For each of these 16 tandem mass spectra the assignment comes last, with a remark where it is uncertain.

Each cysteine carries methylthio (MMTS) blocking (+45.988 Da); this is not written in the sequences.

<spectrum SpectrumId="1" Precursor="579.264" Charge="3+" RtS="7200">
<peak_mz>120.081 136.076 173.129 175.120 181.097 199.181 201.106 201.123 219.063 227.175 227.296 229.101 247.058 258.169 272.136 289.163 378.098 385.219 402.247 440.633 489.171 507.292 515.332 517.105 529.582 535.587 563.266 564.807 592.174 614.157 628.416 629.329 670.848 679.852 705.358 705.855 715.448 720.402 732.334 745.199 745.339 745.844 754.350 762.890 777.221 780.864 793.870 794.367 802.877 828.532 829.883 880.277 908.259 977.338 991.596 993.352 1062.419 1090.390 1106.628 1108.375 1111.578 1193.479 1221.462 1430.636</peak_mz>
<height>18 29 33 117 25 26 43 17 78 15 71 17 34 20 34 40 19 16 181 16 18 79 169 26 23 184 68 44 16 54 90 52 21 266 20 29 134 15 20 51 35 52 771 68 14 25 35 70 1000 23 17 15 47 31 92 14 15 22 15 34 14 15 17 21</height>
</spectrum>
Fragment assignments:
  802.877 y13²⁺
  754.350 y12²⁺
  679.852 y11²⁺
  535.587 y13³⁺
  402.247 y3
  515.332 y4
  715.448 y6
  175.120 y1
  991.596 y8
  628.416 y5
  219.063 int. PC-CO
  794.367 y13-NH3²⁺
  614.157 int. PCTED[Cation:Na]
  745.844 y12-NH3²⁺
  629.329 y10²⁺
  745.199 b6
  908.259 b7
  564.807 y9²⁺
  201.106 a2
  289.163 y2
  793.870 y13-H2O²⁺
  745.339 y12-H2O²⁺
  247.058 int. PC
  1108.375 b9
  272.136 y2-NH3
  173.129 int. LS-CO
  136.076 immonium Y
  199.181 int. LI-CO
  517.105 int. CTED[Cation:Na]
  828.532 y7
  670.848 y11-H2O²⁺
  258.169 y4²⁺
  378.098 b3
  1221.462 b10
  229.101 b2
  201.123 int. LS
  385.219 y3-NH3
  227.175 int. LI
  777.221 int. PCTED[Cation:Na]Y
  1111.578 y9-NH3
Sequence: MPCTEDYLSLILNR, carrying a sodium ion in place of a proton (+21.982 Da) at an undetermined site
Certainty: fairly high, 90%
Protein's organism: Bos taurus

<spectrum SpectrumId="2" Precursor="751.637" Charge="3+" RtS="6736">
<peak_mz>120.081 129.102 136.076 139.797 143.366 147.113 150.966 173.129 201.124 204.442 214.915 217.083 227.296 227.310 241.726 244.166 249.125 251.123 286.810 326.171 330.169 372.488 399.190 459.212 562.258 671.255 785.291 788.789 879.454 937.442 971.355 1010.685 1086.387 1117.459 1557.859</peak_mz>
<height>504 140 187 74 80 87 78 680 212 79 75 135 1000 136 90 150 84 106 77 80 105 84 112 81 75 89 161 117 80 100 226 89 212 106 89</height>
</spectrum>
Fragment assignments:
  173.129 a2
  120.081 immonium F
  971.355 y8
  1086.387 y9
  201.124 b2
  785.291 y6
  244.166 y2
  129.102 y1-H2O
  217.083 int. SE
  788.789 y13-H2O²⁺
  399.190 b4-H2O
  1117.459 y10-H3PO4
  330.169 int. LSE
  937.442 b8
  671.255 y5
  147.113 y1
  249.125 int. FT
  459.212 int. SELE
Sequence: SLSELEMFTEDGENMDT[Phospho]PK
Certainty: fairly high, 95%
Share of listed intensity explained: 57% | Backbone bonds with an ion: 8 of 18 | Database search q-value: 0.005 | Order not fixed by the main ion series: S1-L2, S3-F8, T9-E10, G12-E13, M15-T17

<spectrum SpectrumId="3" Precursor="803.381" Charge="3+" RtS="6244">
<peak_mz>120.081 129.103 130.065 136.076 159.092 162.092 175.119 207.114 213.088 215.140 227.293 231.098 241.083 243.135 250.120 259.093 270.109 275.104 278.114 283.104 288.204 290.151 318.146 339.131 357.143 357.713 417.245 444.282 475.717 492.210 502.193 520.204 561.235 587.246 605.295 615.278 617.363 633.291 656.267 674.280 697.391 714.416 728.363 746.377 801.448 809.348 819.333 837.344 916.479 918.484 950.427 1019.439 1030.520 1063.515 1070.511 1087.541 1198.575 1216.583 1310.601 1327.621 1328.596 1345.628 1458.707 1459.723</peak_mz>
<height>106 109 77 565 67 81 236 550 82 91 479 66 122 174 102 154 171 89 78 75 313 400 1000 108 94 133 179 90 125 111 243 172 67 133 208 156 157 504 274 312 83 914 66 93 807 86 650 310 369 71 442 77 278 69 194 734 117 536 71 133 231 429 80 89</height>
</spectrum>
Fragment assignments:
  318.146 b2
  714.416 y6
  801.448 y7
  1087.541 y10
  819.333 b7-H2O
  136.076 immonium Y
  1216.583 y11
  633.291 int. PDGSYL
  950.427 b8
  1345.628 y12
  290.151 a2
  916.479 y8
  288.204 y2
  674.280 b6
  837.344 b7
  1030.520 y9
  656.267 b6-H2O
  175.119 y1
  1328.596 y12-NH3
  1070.511 y10-NH3
  417.245 y3
  243.135 int. IE
  520.204 int. PDGSY
  270.109 int. PDG
  617.363 y5
  259.093 int. EE
  1327.621 y12-H2O
  357.713 y6²⁺
  587.246 b5
  241.083 int. EE-H2O
  1198.575 y11-H2O
  357.143 int. PDGS
  215.140 int. IE-CO
  1459.723 y13 M+1
  809.348 a7
  697.391 y6-NH3
  213.088 int. PD
  162.092 a1
  1458.707 y13
  1063.515 b9
  231.098 int. EE-CO
Sequence: [Delta:H(2)C(2)]-YQPDGSYLIEEGNDSPSLELR
Certainty: medium, 70%

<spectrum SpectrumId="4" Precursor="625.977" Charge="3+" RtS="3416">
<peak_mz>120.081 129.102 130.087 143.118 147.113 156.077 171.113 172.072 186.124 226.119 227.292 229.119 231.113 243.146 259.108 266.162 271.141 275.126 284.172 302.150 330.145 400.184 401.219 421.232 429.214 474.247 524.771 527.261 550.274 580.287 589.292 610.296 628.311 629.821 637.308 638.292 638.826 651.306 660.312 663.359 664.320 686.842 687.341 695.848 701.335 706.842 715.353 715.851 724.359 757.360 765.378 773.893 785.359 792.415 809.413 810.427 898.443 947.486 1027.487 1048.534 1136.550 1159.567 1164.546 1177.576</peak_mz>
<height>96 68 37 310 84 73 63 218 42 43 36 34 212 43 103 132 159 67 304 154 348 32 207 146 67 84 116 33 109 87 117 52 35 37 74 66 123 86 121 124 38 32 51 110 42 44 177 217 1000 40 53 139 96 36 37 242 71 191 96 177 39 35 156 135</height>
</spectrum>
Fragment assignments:
  724.359 y12²⁺
  330.145 b3
  143.118 int. AV-CO
  284.172 y2
  810.427 y6
  172.072 int. GN
  715.851 y12-NH3²⁺
  231.113 a2
  401.219 a4
  947.486 y7
  715.353 y12-H2O²⁺
  1048.534 y8
  271.141 int. VGN
  302.150 a3
  421.232 y3
  773.893 y13²⁺
  1177.576 y9
  266.162 y2-H2O
  663.359 y5
  638.826 y10²⁺
  589.292 y9²⁺
  524.771 y8²⁺
  695.848 y11²⁺
  550.274 y4
  259.108 b2
  120.081 immonium F
  580.287 y9-H2O²⁺
  474.247 y7²⁺
  147.113 y1
  129.102 y1-H2O
  429.214 b4
  275.126 int. HH
  171.113 int. AV
  765.378 y13-NH3²⁺
  687.341 y11-NH3²⁺
  130.087 y1-NH3
  629.821 y10-H2O²⁺
  809.413 y14²⁺
  792.415 y6-H2O
  1159.567 y9-H2O
  229.119 int. VE
  527.261 int. HFIE
  686.842 y11-H2O²⁺
  400.184 int. GNVE
Sequence: [Glu->pyro-Glu]-EFAVGNVETHFIEHHK
Certainty: medium, 75%

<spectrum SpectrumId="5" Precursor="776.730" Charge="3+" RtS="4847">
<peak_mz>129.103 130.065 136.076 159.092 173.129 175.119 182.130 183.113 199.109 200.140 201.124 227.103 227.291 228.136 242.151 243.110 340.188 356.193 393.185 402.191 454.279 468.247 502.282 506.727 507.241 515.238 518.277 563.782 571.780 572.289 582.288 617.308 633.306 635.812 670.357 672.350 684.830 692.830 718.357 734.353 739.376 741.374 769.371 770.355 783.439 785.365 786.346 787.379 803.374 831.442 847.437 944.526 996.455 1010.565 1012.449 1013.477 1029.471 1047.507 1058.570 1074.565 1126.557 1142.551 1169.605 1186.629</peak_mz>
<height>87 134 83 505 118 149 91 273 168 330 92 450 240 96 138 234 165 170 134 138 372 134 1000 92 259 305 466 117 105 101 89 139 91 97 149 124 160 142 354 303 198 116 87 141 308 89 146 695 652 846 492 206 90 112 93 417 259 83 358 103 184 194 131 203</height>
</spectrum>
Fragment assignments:
  502.282 y4
  831.442 y7
  803.374 b7
  847.437 b15-H2O²⁺
  227.103 int. PE
  1058.570 y9
  718.357 y6
  200.140 int. NI-CO
  515.238 b9²⁺
  1029.471 b9
  243.110 int. QN
  944.526 y8
  1186.629 y10
  739.376 b7-CH4SO
  1142.551 b10
  356.193 int. IQN
  199.109 int. PE-CO
  340.188 int. PEI
  175.119 y1
  786.346 b7-NH3
  692.830 b12²⁺
  617.308 y5
  402.191 b7²⁺
  242.151 int. IQ
  468.247 int. PEIQ
  393.185 b7-H2O²⁺
  1169.605 y10-NH3
  571.780 b10²⁺
  635.812 b11²⁺
  228.136 int. NI
  1012.449 b9-NH3
  506.727 b9-NH3²⁺
  785.365 b7-H2O
  582.288 int. PEIQN
Sequence: QAK[Dimethyl]GM[Oxidation]QDPEIQNILTDPVMR
Certainty: fairly high, 85%
Share of listed intensity explained: 58% | Backbone bonds with an ion: 10 of 19 | Order not fixed by the main ion series: Q1-D7, P8-E9, P17-M19

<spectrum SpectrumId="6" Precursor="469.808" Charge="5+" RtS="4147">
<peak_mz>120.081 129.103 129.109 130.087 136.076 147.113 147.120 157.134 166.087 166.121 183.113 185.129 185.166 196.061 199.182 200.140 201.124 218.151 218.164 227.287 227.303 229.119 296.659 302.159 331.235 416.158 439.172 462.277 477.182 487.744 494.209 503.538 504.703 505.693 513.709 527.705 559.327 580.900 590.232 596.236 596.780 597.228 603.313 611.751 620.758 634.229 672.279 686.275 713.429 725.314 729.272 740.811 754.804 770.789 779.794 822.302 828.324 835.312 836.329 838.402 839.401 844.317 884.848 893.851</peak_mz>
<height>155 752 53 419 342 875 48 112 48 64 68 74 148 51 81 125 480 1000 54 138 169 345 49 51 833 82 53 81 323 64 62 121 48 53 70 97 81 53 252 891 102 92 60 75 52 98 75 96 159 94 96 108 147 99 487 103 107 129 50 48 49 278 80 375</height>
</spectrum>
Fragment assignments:
  218.151 y2
  147.113 y1
  331.235 y3
  129.103 y1-H2O
  201.124 a2
  130.087 y1-NH3
  893.851 b16²⁺
  229.119 b2
  136.076 immonium Y
  754.804 b14²⁺
  200.140 y2-H2O
  157.134 int. IA-CO
  596.780 y10²⁺
  416.158 int. HYD
  559.327 y5
  462.277 y4
  884.848 b16-H2O²⁺
  185.129 int. IA
  487.744 y8²⁺
  166.121 y3²⁺
Sequence: VETGVEQGDTVSMHYDPMIAK plus a calcium ion in place of two protons (+37.947 Da), site not determined
Certainty: fairly high, 90%

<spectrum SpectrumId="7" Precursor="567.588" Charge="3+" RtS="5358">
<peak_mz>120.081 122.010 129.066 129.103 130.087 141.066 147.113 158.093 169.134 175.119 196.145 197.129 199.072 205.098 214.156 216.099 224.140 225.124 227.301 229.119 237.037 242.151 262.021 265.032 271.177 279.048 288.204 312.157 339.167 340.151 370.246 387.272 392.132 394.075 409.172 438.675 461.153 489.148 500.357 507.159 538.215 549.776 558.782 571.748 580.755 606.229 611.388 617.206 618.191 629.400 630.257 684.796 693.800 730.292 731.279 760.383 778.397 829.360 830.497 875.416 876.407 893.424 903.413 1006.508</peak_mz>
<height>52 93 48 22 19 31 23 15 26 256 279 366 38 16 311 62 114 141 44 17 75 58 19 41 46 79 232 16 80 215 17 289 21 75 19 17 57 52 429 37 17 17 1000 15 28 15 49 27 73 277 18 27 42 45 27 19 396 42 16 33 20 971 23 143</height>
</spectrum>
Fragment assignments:
  216.099 b2
  120.081 immonium F
  693.800 y12²⁺
  199.072 b2-NH3
  580.755 y10²⁺
  684.796 y12-H2O²⁺
  147.113 y1
  129.103 y1-H2O
  130.087 y1-NH3
  571.748 y10-H2O²⁺
Sequence: TNVPEPAELSEFMAK plus a calcium ion in place of two protons (+37.947 Da), site not determined
Certainty: very low, 25%

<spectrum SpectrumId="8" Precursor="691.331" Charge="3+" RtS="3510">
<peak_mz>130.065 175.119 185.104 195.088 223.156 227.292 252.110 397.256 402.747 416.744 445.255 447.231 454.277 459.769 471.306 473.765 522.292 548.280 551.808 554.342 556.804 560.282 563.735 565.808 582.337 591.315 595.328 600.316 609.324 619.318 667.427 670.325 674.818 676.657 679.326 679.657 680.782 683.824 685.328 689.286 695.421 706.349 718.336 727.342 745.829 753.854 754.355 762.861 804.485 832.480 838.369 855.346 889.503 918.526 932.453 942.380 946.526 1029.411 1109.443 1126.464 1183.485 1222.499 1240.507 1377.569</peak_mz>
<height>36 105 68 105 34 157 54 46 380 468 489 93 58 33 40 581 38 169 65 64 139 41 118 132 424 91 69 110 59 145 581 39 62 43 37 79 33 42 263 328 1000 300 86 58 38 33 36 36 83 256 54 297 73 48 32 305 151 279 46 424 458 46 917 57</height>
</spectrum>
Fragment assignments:
  695.421 b6
  1240.507 y13
  473.765 b9²⁺
  667.427 a6
  445.255 b8²⁺
  416.744 b7²⁺
  1183.485 y12
  1126.464 y11
  582.337 b5
  689.286 y14²⁺
  942.380 y9
  706.349 y7
  855.346 y8
  1029.411 y10
  685.328 p-H2O³⁺
  832.480 b7
  548.280 y5
  946.526 b9
  619.318 y6
  556.804 b11-H2O²⁺
  565.808 b11²⁺
  563.735 y11²⁺
  600.316 b12-H2O²⁺
  175.119 y1
  195.088 int. HG
  447.231 y4
  718.336 b14-H2O²⁺
  804.485 a7
  889.503 b8
  185.104 b1
  554.342 a5
  674.818 b13-H2O²⁺
  609.324 b12²⁺
  454.277 b4
  727.342 b14²⁺
  1377.569 y14
  252.110 int. HGG
  838.369 y17²⁺
  918.526 a9
  1222.499 y13-H2O
  397.256 b3
  1109.443 y11-NH3
  683.824 b13²⁺
  745.829 y15²⁺
  522.292 b10²⁺
  762.861 b15²⁺
  754.355 b15-H2O²⁺ M+1
  753.854 b15-H2O²⁺
Sequence: [Formyl]-RVLGQLHGGPSSCSATGTNR
Certainty: fairly high, 85%
Share of listed intensity explained: 89% | Backbone bonds with an ion: 16 of 19 | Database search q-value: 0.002 | Protein's organism: Achromobacter lyticus | Order not fixed by the main ion series: V2-L3, G17-N19

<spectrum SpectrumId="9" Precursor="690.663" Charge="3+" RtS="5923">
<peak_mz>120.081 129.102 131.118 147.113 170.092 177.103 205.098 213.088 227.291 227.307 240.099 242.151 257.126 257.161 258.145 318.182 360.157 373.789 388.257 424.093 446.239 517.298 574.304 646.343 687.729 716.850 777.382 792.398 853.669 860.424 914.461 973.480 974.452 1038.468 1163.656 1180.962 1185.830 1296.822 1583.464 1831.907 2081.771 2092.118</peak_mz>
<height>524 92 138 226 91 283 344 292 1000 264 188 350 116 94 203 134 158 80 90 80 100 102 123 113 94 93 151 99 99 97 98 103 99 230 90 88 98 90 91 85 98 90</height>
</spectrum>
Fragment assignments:
  120.081 immonium F
  205.098 b2
  177.103 a2
  1038.468 y8
  147.113 y1
  258.145 y2-NH3
  360.157 int. PDF
  777.382 y6
  318.182 b3
  574.304 b5
  646.343 y5
  517.298 y4
  446.239 b4
  860.424 y7-CH4SO
  257.161 y2-H2O
  129.102 y1-H2O
  388.257 y3
Sequence: GFLQQPDFVNM[Oxidation]MQ[Deamidated]EIQK
Certainty: high, 98%
Share of listed intensity explained: 43% | Backbone bonds with an ion: 10 of 16 | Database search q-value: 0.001 | Order not fixed by the main ion series: G1-F2, P6-V9, N10-M11, I15-Q16

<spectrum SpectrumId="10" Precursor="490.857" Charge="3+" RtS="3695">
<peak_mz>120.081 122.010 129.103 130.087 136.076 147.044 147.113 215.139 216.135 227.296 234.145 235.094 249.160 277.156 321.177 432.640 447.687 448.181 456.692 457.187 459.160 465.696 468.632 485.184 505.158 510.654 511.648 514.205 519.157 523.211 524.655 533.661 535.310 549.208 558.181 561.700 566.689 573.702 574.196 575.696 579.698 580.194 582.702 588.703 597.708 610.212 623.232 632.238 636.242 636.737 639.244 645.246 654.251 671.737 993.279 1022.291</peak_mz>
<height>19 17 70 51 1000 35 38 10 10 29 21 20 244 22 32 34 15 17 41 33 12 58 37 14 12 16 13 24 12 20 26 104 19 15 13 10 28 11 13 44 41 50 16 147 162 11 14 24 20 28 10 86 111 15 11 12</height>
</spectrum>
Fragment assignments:
  136.076 immonium Y
  249.160 a2
  597.708 y10²⁺
  588.703 y10-H2O²⁺
  654.251 y11²⁺
  645.246 y11-H2O²⁺
  129.103 y1-H2O
  465.696 y8²⁺
  130.087 y1-NH3
  456.692 y8-H2O²⁺
  147.113 y1
  457.187 y8-NH3²⁺
  321.177 y3
  514.205 y9-H2O²⁺
  277.156 b2
  234.145 y2
  523.211 y9²⁺
  535.310 y5
  485.184 p-NH3³⁺
  216.135 y2-H2O
  215.139 int. TI
Sequence: YICDNQDTISSK, carrying a calcium ion in place of two protons (+37.947 Da) at an undetermined site
Certainty: fairly high, 90%
Protein's organism: Bos taurus

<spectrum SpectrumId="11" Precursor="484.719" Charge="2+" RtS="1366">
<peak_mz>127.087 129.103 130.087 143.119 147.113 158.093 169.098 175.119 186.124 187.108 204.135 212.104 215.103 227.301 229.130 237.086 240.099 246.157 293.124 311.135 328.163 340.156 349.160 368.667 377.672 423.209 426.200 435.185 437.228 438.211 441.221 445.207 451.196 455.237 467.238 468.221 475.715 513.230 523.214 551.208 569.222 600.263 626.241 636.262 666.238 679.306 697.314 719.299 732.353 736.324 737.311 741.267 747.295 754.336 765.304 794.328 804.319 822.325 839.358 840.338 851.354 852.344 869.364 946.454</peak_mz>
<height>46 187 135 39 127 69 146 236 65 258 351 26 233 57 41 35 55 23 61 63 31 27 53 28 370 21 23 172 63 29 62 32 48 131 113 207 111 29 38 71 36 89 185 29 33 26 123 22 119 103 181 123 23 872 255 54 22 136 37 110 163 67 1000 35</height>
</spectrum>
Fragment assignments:
  869.364 y9
  754.336 y8
  377.672 y8²⁺
  204.135 y2
  187.108 a2
  765.304 b8
  215.103 b2
  129.103 y1-H2O
  737.311 y8-NH3
  435.185 y9²⁺
  851.354 y9-H2O
  822.325 b9
  130.087 y1-NH3
  147.113 y1
  697.314 y7
  475.715 p-H2O²⁺
  736.324 y8-H2O
  600.263 y6
  551.208 int. PSSAE[Cation:Na]G
  852.344 y9-NH3
  186.124 y2-H2O
  794.328 a9
  349.160 y7²⁺
  513.230 y5
  368.667 y8-H2O²⁺
  340.156 y7-H2O²⁺
  679.306 y7-H2O
  747.295 b8-H2O
  426.200 y4
  804.319 b9-H2O
Sequence: VDGPSSAEGK and a sodium ion in place of a proton (+21.982 Da), position not fixed by the fragments
Certainty: fairly high, 90%

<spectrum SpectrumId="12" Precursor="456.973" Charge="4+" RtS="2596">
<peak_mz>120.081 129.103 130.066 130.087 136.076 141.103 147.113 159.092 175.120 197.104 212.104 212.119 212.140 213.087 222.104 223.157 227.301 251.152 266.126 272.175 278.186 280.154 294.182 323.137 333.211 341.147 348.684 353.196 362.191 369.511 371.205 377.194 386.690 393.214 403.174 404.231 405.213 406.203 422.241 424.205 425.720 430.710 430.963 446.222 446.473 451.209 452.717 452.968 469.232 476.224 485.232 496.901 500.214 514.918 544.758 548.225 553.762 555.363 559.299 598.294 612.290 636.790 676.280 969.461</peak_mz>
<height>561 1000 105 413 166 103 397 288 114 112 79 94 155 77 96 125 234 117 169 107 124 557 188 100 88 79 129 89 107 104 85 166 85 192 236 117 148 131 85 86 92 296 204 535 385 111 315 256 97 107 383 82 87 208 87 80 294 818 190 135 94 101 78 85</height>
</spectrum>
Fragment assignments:
  129.103 y1-H2O
  120.081 immonium F
  280.154 y4²⁺
  130.087 y1-NH3
  147.113 y1
  485.232 y8²⁺
  452.717 p-NH3⁴⁺
  553.762 y9²⁺
  159.092 immonium W
  452.968 p-NH3⁴⁺ M+1
  559.299 y4
  294.182 y2
  405.213 y3-NH3
  348.684 y5²⁺
  223.157 a2
  251.152 b2
  404.231 y3-H2O
  476.224 y8-H2O²⁺
  369.511 y9³⁺
  544.758 y9-H2O²⁺
  422.241 y3
  969.461 y8
Sequence: HIHIW[Dioxidation]HGSEHHQFK
Certainty: fairly high, 85%
Share of listed intensity explained: 47% | Backbone bonds with an ion: 8 of 13 | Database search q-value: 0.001 | Order not fixed by the main ion series: H1-I2, H3-W5, G7-E9

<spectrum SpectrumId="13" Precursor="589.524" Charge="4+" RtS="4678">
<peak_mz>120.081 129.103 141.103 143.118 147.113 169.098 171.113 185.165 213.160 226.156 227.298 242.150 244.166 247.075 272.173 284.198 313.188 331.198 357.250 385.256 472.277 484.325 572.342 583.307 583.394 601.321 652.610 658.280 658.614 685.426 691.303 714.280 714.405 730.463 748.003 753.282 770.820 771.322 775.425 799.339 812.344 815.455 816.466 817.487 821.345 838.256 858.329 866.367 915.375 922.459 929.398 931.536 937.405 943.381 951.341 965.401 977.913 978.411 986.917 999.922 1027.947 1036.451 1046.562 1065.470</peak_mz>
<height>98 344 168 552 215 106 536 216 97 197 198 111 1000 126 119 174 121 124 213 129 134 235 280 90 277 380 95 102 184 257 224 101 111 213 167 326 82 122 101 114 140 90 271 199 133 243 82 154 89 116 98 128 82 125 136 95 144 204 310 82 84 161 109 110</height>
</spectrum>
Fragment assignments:
  244.166 y2
  143.118 a2
  171.113 b2
  601.321 y5
  129.103 y1-H2O
  986.917 y17²⁺
  691.303 y18³⁺
  185.165 int. LV-CO
  147.113 y1
  357.250 y3
  978.411 y17-NH3²⁺
  226.156 y2-H2O
  658.614 y17³⁺ M+1
  284.198 b3
  748.003 y20³⁺
  1036.451 y18²⁺
  977.913 y17-H2O²⁺
  812.344 b15-H2O²⁺
  472.277 y4
  821.345 b15²⁺
  331.198 int. TKT
  771.322 b14²⁺ M+1
  313.188 int. TKT-H2O
  714.405 y6
  658.280 y17³⁺
  929.398 y16²⁺
  213.160 int. LV
  815.455 y7
  583.307 y5-H2O
  770.820 b14²⁺
  999.922 b18²⁺
Sequence: LGLVDDEDTKTEGETIEDLPK + a calcium ion in place of two protons (+37.947 Da) (site open)
Certainty: fairly high, 90%

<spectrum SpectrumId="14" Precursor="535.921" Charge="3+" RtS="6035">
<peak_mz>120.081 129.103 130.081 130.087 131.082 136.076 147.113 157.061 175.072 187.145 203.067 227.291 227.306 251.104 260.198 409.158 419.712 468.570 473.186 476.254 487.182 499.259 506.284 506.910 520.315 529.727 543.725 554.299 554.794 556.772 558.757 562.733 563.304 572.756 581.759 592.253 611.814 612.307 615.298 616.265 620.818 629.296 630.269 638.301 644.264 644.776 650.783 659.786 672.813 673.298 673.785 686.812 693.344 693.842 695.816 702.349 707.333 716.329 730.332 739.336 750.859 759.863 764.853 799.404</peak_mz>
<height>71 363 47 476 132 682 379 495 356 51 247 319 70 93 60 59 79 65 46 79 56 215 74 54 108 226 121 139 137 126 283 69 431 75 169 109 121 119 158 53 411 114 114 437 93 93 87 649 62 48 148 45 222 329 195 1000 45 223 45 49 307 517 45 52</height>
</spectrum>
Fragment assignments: none made
Sequence: unidentified

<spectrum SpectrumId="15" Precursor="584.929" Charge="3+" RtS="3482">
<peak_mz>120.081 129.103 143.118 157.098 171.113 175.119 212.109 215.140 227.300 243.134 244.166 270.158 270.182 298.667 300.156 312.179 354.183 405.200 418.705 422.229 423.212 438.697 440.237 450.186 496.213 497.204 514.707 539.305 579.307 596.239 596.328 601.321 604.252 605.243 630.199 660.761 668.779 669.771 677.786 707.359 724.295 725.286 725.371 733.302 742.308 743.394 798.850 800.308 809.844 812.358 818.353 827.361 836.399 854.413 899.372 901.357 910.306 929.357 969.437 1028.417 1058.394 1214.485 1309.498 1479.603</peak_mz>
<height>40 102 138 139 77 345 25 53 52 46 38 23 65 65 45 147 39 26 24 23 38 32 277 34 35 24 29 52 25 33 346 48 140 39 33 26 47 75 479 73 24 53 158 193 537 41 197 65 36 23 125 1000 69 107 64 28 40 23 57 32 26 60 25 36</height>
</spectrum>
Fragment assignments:
  827.361 y14²⁺
  742.308 y12²⁺
  677.786 y11²⁺
  596.328 y5
  175.119 y1
  440.237 y3
  798.850 y13²⁺
  733.302 y12-H2O²⁺
  725.371 y6
  312.179 y2
  604.252 y10²⁺
  157.098 b2
  143.118 int. GI-CO
  818.353 y14-H2O²⁺
  854.413 y7
  129.103 a2
  171.113 int. GI
  707.359 y6-H2O
  836.399 y7-H2O
  270.182 b3
  298.667 y5²⁺
  899.372 b8
  1214.485 b11
  969.437 y8
  215.140 int. IE-CO
  539.305 y4
  668.779 y11-H2O²⁺
  243.134 int. IE
  300.156 int. GIE
  120.081 immonium F
  354.183 y6-H2O²⁺
  423.212 y3-NH3
  1028.417 b9
  212.109 y3-NH3²⁺
  418.705 y7-H2O²⁺
  422.229 y3-H2O
  270.158 y4²⁺
Sequence: VGIEFSEDEEGVQHR, carrying a sodium ion in place of a proton (+21.982 Da) at an undetermined site
Certainty: fairly high, 90%

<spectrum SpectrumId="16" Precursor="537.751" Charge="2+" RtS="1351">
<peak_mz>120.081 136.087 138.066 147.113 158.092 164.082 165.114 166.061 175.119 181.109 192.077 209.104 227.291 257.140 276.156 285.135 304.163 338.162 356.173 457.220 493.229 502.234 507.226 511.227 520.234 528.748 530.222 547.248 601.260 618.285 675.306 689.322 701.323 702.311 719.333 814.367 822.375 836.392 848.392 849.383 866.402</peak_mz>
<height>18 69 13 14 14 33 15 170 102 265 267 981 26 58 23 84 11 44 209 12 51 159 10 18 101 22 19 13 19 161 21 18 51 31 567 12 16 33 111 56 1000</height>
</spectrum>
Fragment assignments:
  866.402 y8
  209.104 b2
  719.333 y7
  181.109 a2
  356.173 b3
  618.285 y6
  502.234 y9²⁺
  848.392 y8-H2O
  175.119 y1
  285.135 int. HF
  257.140 int. HF-CO
  849.383 y8-NH3
  493.229 y9-H2O²⁺
  701.323 y7-H2O
  338.162 b3-H2O
  702.311 y7-NH3
  528.748 p-H2O²⁺
  601.260 y6-NH3
  530.222 y5-NH3
  120.081 immonium F
  158.092 y1-NH3
  547.248 y5
  457.220 b4
  304.163 y2
Sequence: AHFTASS[Dehydrated]SER
Certainty: very low, 35%
Also possible: AHFTAS[Dehydrated]SSER, very low, 35%; AHFTASSS[Dehydrated]ER, very low, 15%
Localization is not certain.
Protein's organism: Arabidopsis thaliana

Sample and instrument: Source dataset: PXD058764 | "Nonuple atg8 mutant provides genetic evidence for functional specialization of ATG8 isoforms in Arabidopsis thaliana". The analysed material came from Arabidopsis thaliana. Protein cleavage by trypsin. The mass spectrometer used was Orbitrap Exploris 480, with HCD as the fragmentation method.